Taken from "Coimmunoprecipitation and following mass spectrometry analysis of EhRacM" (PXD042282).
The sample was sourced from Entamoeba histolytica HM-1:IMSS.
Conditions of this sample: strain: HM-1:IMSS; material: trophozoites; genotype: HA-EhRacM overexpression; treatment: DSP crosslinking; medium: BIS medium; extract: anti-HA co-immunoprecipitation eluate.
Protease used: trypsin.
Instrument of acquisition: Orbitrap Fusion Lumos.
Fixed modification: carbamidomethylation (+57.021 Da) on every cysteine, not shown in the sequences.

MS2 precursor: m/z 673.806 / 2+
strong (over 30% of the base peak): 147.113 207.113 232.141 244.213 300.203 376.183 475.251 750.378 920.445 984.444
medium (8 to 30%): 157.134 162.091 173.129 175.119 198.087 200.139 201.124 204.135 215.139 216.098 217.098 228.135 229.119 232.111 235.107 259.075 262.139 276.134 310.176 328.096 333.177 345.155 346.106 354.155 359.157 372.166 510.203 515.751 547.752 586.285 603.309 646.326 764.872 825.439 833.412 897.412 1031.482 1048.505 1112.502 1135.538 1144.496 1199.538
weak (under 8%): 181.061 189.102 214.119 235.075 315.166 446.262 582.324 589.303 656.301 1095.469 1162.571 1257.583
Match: FSQSM(ox)FQVNDK
Conf.: 99%
Monoisotopic mass: 1345.5973 Da; Bonds covered: 10 of 10; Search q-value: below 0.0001; Protein: Uncharacterized protein (EHI_013190, C4LX85); Protein's organism: Entamoeba histolytica; Order not fixed by the main ion series: none
Annotated peaks:
750.38 y6
376.18 y3
920.45 y8-CH4SO
984.44 y8
207.11 a2
147.11 y1
475.25 y4
262.14 y2
216.10 internal SQ
897.41 y7
200.14 internal QV-CO
235.11 b2
603.31 y5
345.16 b3-H2O
547.75 y9-H2O++
833.41 y7-CH4SO
1135.54 y10-CH4SO
586.29 y5-NH3
198.09 internal SQ-H2O
359.16 y3-NH3
1199.54 y10
510.20 internal QSM(ox)F
1112.50 y9
1048.51 y9-CH4SO
276.13 internal FQ
217.10 b2-H2O
228.14 internal QV
235.08 internal SM(ox)
1095.47 y9-NH3
214.12 internal VN